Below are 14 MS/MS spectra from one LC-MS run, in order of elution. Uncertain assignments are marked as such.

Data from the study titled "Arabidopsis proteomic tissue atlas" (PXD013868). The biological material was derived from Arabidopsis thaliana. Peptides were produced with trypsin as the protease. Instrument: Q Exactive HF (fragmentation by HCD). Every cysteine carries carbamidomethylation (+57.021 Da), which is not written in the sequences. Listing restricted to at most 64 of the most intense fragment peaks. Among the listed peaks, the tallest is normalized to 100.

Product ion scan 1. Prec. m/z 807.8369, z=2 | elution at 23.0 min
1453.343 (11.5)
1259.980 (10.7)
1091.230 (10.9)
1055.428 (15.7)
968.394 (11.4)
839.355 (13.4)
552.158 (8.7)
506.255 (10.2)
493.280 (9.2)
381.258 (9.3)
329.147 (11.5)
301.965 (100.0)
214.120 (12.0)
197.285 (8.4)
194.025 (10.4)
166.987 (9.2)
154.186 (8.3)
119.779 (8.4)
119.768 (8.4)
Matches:
  VNDETSEGTTM(ox)EER at M+1 (confidence 0.90)
Elemental formula: C61H100N18O31S
Share of listed intensity explained: 22%
Peak labels: 214.120 (b2+), 329.147 (b3+), 839.355 (y7+), 968.394 (y8+), 1055.428 (y9+)

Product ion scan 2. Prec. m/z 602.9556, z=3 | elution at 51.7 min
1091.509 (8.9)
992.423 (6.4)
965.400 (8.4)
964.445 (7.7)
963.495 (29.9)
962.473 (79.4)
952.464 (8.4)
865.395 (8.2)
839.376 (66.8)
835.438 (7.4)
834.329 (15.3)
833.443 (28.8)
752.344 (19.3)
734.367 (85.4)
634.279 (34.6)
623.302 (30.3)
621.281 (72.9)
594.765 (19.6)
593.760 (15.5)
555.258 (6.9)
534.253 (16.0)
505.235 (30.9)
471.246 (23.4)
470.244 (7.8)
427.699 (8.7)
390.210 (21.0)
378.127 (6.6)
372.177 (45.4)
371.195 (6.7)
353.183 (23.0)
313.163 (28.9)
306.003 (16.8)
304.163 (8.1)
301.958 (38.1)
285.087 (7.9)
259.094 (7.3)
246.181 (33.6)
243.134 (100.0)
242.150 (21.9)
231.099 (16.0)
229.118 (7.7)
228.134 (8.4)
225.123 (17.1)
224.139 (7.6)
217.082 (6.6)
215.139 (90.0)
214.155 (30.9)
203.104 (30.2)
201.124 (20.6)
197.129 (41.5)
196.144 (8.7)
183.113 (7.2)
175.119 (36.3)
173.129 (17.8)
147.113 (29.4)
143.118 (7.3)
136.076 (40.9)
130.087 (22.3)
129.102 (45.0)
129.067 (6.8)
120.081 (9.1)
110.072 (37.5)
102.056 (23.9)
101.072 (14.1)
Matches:
  HKQCVSNLSEFDDVK at M+1 (confidence 0.90)
Elemental formula: C76H120N22O27S
Share of listed intensity explained: 22%
Peak labels: 101.072 (Q immonium), 102.056 (E immonium), 110.072 (H immonium), 120.081 (F immonium), 129.102 (y1-H2O+), 130.087 (y1-NH3+), 147.113 (y1+), 246.181 (y2+), 427.699 (b7++), 623.302 (y5+), 752.344 (y6+), 839.376 (y7+), 952.464 (y8+)

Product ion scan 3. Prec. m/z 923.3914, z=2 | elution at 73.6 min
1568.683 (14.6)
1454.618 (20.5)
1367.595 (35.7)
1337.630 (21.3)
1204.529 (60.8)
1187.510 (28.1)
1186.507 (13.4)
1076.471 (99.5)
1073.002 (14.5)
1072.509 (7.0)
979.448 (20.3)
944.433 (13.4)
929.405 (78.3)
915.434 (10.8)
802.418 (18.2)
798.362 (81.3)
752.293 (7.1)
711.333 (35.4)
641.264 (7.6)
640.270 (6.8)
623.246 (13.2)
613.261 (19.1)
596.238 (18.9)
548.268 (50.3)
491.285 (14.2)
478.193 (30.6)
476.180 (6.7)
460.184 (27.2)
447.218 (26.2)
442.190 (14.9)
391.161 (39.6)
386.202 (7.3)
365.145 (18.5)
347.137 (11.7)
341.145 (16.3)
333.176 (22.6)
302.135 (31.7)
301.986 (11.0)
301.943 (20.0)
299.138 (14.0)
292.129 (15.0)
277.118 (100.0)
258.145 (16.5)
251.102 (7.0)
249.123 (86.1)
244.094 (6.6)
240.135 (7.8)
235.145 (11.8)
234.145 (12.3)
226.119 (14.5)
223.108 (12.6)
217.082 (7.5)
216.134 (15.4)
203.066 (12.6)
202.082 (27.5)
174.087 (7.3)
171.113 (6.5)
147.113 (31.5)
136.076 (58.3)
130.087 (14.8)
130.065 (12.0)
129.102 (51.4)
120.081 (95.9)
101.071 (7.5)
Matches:
  FENSYQFMSYTNGEK at M+1 (confidence 0.99)
Elemental formula: C82H113N19O28S
Share of listed intensity explained: 78%
Peak labels: 101.071 (Q immonium), 120.081 (F immonium), 129.102 (y1-H2O+), 130.087 (y1-NH3+), 136.076 (Y immonium), 147.113 (y1+), 174.087 (internal-NS-CO), 202.082 (internal-NS), 223.108 (internal-SY-CO), 244.094 (internal-EN), 249.123 (a2+), 251.102 (internal-SY), 258.145 (y2-H2O+), 277.118 (b2+), 292.129 (internal-YQ), 333.176 (y3+), 347.137 (internal-NSY-H2O), 365.145 (internal-NSY), 391.161 (b3+), 447.218 (y4+), 460.184 (b4-H2O+), 478.193 (b4+), 548.268 (y5+), 613.261 (a5+), 623.246 (b5-H2O+), 641.264 (b5+), 711.333 (y6+), 752.293 (b6-NH3+), 798.362 (y7+), 929.405 (y8+), 1076.471 (y9+), 1186.507 (y10-H2O+), 1187.510 (y10-NH3+), 1204.529 (y10+), 1367.595 (y11+), 1454.618 (y12+), 1568.683 (y13+)

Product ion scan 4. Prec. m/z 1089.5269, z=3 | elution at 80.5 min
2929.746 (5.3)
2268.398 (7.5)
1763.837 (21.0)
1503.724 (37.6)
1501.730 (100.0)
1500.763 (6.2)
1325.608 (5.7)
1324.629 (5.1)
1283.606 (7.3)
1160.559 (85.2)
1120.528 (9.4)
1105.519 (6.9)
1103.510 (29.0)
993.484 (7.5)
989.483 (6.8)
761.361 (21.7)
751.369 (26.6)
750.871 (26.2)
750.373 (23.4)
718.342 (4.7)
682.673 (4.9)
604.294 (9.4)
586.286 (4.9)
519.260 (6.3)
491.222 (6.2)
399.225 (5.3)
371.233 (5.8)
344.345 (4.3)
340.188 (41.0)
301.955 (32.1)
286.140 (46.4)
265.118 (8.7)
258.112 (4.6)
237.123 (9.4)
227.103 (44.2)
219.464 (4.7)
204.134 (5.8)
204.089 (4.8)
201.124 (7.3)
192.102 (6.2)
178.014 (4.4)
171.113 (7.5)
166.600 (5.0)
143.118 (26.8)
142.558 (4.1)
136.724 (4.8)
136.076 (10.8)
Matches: unknown

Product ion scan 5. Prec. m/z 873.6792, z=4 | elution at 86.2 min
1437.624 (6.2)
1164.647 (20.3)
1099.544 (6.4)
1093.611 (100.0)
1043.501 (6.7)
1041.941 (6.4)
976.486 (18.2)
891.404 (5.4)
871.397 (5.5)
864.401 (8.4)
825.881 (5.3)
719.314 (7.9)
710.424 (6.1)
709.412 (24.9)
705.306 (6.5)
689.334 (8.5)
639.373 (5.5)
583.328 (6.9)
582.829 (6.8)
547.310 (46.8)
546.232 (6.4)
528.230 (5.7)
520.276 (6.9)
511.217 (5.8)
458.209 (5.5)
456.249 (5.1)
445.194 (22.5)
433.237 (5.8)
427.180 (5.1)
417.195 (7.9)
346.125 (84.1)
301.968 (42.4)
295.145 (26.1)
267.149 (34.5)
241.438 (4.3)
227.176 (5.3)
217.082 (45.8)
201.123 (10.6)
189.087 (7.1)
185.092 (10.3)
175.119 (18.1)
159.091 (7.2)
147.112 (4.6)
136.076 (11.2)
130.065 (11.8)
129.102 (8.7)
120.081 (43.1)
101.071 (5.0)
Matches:
  TDEVTTELAGEGPM(ox)SHDSPEILAPSSLGLNHIR at M+2 (confidence 0.90)
Elemental formula: C147H237N41O55S
Share of listed intensity explained: 56%
Peak labels: 175.119 (y1+), 185.092 (internal-SP), 189.087 (a2+), 201.123 (internal-VT), 217.082 (b2+), 227.176 (internal-IL), 346.125 (b3+), 427.180 (b4-H2O+), 445.194 (b4+), 528.230 (b5-H2O+), 547.310 (y10++), 582.829 (y11++), 583.328 (y11++ M+1), 639.373 (y12++), 709.412 (y6+), 1093.611 (y10+), 1164.647 (y11+)

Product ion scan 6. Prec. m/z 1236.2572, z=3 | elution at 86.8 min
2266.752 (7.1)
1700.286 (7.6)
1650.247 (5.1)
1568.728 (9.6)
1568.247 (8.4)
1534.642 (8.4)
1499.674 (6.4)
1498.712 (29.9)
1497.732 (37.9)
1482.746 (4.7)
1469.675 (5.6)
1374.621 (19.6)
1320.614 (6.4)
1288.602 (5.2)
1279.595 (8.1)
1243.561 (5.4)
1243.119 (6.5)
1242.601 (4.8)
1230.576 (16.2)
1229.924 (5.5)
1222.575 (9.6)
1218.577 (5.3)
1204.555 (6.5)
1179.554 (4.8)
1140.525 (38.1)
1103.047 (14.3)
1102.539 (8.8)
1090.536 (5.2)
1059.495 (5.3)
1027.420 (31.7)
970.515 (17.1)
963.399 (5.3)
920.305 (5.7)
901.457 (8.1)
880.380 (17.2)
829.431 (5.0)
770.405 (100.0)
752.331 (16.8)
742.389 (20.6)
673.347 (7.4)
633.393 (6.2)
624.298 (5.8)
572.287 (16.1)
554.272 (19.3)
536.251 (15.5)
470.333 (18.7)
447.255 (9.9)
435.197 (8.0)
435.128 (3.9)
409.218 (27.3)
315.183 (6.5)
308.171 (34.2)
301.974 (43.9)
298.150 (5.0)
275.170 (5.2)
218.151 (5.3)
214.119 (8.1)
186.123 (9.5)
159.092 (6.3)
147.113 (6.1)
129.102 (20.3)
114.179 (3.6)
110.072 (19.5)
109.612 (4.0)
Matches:
  VAHTYGLSETYGPSTVCAWKPEWDSLPPETQAK at M+1 (confidence 0.90)
Elemental formula: C167H245N41O53S
Share of listed intensity explained: 48%
Peak labels: 110.072 (H immonium), 129.102 (y1-H2O+), 147.113 (y1+), 159.092 (W immonium), 218.151 (y2+), 308.171 (b3+), 315.183 (internal-WK), 409.218 (b4+), 447.255 (y4+), 554.272 (b5-H2O+), 572.287 (b5+), 624.298 (internal-PPETQA), 673.347 (y6+), 742.389 (b7+), 770.405 (y7+), 829.431 (b8+), 970.515 (y9+), 1059.495 (b10+), 1204.555 (b11-H2O+), 1222.575 (b11+), 1229.924 (precursor-H2O+++), 1242.601 (y22++), 1279.595 (b12+), 1497.732 (y13+)

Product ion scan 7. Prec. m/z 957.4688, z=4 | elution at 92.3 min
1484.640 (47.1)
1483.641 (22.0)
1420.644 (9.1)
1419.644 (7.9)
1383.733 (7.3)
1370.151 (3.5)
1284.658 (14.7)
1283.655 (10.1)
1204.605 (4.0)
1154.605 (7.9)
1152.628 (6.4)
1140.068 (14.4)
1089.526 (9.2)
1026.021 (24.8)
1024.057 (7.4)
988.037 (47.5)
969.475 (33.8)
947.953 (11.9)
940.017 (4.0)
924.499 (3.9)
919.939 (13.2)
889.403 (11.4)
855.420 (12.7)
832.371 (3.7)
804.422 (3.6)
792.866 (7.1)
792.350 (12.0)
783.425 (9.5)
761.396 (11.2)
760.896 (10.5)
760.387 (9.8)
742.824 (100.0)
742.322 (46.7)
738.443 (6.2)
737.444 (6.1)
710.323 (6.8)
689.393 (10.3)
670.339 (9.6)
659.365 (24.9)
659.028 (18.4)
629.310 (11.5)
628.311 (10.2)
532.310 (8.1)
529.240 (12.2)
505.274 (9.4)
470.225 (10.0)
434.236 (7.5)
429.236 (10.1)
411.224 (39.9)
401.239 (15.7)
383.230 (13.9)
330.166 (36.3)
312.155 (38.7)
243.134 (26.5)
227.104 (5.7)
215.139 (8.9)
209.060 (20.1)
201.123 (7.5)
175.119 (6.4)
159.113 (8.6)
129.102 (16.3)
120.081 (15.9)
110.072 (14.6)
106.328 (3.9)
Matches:
  IKTGDDCVSIGDGTENLIVENVECGPGHGISIGSLGR at M+1 (confidence 0.45)
  IKTGDDCVSIGDGTEN(deam)LIVENVECGPGHGISIGSLGR (confidence 0.40)
Peak labels (best match): 110.072 (H immonium), 175.119 (y1+), 383.230 (b4-NH3+), 689.393 (y7+), 710.323 (b14++), 855.420 (y17++), 889.403 (b8+), 919.939 (y18++), 969.475 (y19++), 1026.021 (y20++), 1089.526 (b10+), 1419.644 (b14+), 1420.644 (b14+ M+1)

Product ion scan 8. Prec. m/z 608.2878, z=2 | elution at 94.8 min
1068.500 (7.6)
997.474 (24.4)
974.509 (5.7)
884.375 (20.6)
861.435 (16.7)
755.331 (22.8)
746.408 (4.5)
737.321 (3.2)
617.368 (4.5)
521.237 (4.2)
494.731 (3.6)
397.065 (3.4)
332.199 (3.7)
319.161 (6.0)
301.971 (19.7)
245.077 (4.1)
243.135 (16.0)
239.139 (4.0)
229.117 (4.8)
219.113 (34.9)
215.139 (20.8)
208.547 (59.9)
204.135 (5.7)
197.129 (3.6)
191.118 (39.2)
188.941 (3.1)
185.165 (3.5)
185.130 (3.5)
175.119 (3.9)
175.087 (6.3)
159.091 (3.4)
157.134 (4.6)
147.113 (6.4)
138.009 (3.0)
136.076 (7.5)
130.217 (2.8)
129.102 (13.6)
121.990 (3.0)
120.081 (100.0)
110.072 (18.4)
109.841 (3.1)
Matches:
  FALESFW(ox)DGK (confidence 0.90)
Elemental formula: C58H78N12O17
Share of listed intensity explained: 64%
Peak labels: 120.081 (F immonium), 129.102 (y1-H2O+), 147.113 (y1+), 157.134 (internal-AL-CO), 159.091 (W immonium), 185.130 (internal-AL), 191.118 (a2+), 204.135 (y2+), 215.139 (internal-LE-CO), 219.113 (b2+), 243.135 (internal-LE), 319.161 (y3+), 332.199 (b3+), 521.237 (y4+), 737.321 (y6-H2O+), 755.331 (y6+), 884.375 (y7+), 997.474 (y8+), 1068.500 (y9+)

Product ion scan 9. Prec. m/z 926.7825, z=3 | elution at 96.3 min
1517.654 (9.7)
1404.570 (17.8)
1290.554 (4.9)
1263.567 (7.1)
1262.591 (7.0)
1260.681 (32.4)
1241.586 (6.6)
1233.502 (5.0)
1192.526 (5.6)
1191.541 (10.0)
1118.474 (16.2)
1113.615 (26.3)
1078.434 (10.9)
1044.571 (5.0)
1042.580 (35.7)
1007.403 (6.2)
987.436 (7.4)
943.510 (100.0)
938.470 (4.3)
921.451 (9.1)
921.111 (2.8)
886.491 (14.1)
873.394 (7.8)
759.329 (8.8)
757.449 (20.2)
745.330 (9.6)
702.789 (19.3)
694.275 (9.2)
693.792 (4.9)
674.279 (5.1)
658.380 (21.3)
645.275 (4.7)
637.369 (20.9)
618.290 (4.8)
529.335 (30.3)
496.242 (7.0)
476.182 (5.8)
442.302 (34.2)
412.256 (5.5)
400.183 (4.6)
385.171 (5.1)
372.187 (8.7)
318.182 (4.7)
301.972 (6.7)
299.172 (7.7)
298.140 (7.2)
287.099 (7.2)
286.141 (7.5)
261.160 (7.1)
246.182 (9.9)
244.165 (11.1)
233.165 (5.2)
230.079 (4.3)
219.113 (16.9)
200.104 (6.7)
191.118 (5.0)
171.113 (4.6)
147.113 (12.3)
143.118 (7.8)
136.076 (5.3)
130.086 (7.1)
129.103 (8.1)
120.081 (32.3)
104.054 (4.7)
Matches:
  IFSHCLDNMN(deam)GGGIFAVGEVESPVVK at M+1 (confidence 0.90)
Elemental formula: C122H189N31O39S2
Share of listed intensity explained: 73%
Peak labels: 104.054 (M immonium), 120.081 (F immonium), 129.103 (y1-H2O+), 130.086 (y1-NH3+), 143.118 (internal-GI-CO), 147.113 (y1+), 171.113 (internal-GI), 191.118 (internal-FA-CO), 219.113 (internal-FA), 230.079 (internal-DN), 233.165 (a2+), 246.182 (y2+), 261.160 (b2+), 286.141 (internal-VGE), 287.099 (internal-N(deam)GGG), 318.182 (internal-GIF), 442.302 (y4+), 529.335 (y5+), 658.380 (y6+), 674.279 (b12++), 694.275 (b13-NH3++), 702.789 (b13++), 757.449 (y7+), 759.329 (b14++), 873.394 (b7+), 886.491 (y8+), 943.510 (y9+), 987.436 (b8+), 1042.580 (y10+), 1113.615 (y11+), 1118.474 (b9+), 1233.502 (b10+), 1260.681 (y12+), 1404.570 (b13+), 1517.654 (b14+)

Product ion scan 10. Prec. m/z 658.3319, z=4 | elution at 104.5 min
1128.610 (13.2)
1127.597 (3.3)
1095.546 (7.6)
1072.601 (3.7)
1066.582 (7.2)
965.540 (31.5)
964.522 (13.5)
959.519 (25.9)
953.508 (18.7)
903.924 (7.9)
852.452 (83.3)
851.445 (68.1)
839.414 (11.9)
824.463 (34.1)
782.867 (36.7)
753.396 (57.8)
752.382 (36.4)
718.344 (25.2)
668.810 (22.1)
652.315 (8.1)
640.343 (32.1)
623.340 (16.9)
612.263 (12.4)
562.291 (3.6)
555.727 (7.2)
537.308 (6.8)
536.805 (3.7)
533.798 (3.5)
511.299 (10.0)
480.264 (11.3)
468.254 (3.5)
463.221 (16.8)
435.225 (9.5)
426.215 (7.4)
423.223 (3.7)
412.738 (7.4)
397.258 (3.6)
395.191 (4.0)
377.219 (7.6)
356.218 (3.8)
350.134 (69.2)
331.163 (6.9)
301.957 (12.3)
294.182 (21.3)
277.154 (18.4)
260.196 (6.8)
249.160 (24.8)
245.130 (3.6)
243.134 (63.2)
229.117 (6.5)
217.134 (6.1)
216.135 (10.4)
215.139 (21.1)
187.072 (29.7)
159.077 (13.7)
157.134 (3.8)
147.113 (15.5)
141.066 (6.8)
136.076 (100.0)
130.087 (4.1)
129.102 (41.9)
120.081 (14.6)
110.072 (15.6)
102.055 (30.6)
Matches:
  SKDSND(-h2o)GSEHALLVELEALENHLK (confidence 0.40)
  SKDS(-h2o)NDGSEHALLVELEALENHLK (confidence 0.20)
  SKDSNDGS(-h2o)EHALLVELEALENHLK (confidence 0.20)
Peak labels (best match): 102.055 (E immonium), 110.072 (H immonium), 129.102 (y1-H2O+), 130.087 (y1-NH3+), 147.113 (y1+), 216.135 (b2+), 260.196 (y2+), 331.163 (b3+), 377.219 (y6++), 397.258 (y3+), 412.738 (y7++), 468.254 (y8-H2O++), 511.299 (y4+), 533.798 (y9++), 555.727 (b11++), 612.263 (b12++), 640.343 (y5+), 668.810 (b13++), 718.344 (b14++), 782.867 (b15++), 824.463 (y7+), 839.414 (b16++), 903.924 (b17++), 953.508 (y8+), 964.522 (y17-NH3++), 1066.582 (y9+)

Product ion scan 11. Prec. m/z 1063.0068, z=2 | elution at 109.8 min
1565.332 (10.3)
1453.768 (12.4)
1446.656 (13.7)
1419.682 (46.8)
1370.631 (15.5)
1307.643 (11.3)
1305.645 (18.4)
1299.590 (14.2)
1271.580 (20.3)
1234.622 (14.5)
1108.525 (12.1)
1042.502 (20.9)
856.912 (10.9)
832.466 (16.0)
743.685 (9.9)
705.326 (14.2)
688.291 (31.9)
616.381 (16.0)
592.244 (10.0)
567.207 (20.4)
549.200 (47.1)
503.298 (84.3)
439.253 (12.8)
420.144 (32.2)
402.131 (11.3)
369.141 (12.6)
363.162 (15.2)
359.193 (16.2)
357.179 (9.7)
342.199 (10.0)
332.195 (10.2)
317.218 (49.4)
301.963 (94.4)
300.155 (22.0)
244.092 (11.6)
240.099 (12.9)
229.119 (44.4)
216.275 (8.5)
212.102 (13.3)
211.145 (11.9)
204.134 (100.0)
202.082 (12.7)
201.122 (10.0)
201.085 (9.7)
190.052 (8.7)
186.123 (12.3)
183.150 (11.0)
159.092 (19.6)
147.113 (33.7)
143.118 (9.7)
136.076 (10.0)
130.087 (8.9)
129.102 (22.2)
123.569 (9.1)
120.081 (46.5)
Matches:
  AGDFSNLNAECLTDIWIGK at M+1 (confidence 0.99)
Elemental formula: C93H142N24O31S
Share of listed intensity explained: 53%
Peak labels: 120.081 (F immonium), 129.102 (y1-H2O+), 130.087 (y1-NH3+), 147.113 (y1+), 159.092 (W immonium), 186.123 (y2-H2O+), 201.085 (internal-AE), 201.122 (internal-DI-CO), 202.082 (internal-SN), 204.134 (y2+), 229.119 (internal-DI), 244.092 (b3+), 317.218 (y3+), 503.298 (y4+), 592.244 (b6+), 616.381 (y5+), 688.291 (b7-NH3+), 705.326 (b7+), 832.466 (y7+), 1234.622 (y10+), 1305.645 (y11+), 1419.682 (y12+)

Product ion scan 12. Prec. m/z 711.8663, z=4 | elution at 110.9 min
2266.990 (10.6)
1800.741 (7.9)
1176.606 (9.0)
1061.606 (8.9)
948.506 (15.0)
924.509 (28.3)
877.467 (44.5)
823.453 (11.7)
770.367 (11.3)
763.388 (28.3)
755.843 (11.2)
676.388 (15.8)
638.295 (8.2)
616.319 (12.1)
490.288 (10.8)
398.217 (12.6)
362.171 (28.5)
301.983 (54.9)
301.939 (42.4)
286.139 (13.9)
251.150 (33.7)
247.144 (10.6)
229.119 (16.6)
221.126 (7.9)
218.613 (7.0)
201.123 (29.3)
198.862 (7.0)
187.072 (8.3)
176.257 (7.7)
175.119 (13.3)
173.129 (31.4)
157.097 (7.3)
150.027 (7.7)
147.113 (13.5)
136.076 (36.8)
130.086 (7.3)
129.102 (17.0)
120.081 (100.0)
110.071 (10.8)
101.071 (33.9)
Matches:
  LHFFAFPNDKFDLQQATFSVLTEK at M+1 (confidence 0.85)
Elemental formula: C135H195N31O37
Share of listed intensity explained: 42%
Peak labels: 101.071 (Q immonium), 110.071 (H immonium), 120.081 (F immonium), 129.102 (y1-H2O+), 130.086 (y1-NH3+), 147.113 (y1+), 251.150 (b2+), 398.217 (b3+), 490.288 (y4+), 616.319 (b5+), 676.388 (y6+), 763.388 (b6+), 823.453 (y7+), 924.509 (y8+)

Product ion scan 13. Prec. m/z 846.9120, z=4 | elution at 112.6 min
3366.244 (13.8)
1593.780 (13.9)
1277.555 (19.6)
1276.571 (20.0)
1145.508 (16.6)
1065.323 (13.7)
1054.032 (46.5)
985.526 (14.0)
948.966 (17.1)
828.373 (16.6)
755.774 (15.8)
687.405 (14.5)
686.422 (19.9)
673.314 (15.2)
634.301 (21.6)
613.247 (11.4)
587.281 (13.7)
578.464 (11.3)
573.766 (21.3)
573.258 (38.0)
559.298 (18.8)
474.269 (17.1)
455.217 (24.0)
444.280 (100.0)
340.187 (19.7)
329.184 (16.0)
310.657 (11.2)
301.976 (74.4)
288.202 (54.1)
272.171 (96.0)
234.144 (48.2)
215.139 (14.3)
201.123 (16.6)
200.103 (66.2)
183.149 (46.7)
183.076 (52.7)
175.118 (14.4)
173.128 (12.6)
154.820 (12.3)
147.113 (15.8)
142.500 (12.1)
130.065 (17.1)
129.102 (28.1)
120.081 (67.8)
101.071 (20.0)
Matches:
  AQCM(ox)LHFLQMPIEDAFLDQIDYKDPISK at M+2 (confidence 0.90)
Elemental formula: C151H232N36O46S3
Share of listed intensity explained: 51%
Peak labels: 101.071 (Q immonium), 120.081 (F immonium), 129.102 (y1-H2O+), 147.113 (y1+), 173.128 (internal-IS-CO), 183.076 (b2-NH3+), 200.103 (b2+), 201.123 (internal-IS), 234.144 (y2+), 340.187 (internal-PIE), 444.280 (y4+), 559.298 (y5+), 573.258 (b9++), 673.314 (internal-PIEDAF), 687.405 (y6+), 948.966 (y16++), 1054.032 (y18++), 1145.508 (b9+), 1276.571 (b10+)

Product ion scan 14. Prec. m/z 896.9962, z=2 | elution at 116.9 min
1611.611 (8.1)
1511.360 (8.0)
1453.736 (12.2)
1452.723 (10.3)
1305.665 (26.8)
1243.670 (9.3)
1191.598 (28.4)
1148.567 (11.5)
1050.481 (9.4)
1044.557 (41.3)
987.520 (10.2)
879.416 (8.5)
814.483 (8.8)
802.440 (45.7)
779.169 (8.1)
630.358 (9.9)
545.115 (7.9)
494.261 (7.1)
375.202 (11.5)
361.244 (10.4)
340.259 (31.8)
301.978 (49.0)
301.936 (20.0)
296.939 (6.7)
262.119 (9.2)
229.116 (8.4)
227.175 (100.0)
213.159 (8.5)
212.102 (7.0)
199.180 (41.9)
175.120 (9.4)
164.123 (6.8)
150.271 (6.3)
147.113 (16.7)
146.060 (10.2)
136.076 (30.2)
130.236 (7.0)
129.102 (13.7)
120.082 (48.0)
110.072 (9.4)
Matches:
  LLIFNFGGQPTGWTLK at M+1 (confidence 0.99)
Elemental formula: C87H130N20O21
Share of listed intensity explained: 63%
Peak labels: 120.082 (F immonium), 129.102 (y1-H2O+), 147.113 (y1+), 199.180 (a2+), 227.175 (b2+), 262.119 (internal-FN), 340.259 (b3+), 361.244 (y3+), 375.202 (internal-IFN), 494.261 (y9++), 802.440 (y7+), 987.520 (y9+), 1044.557 (y10+), 1191.598 (y11+), 1305.665 (y12+), 1452.723 (y13+), 1453.736 (y13+ M+1)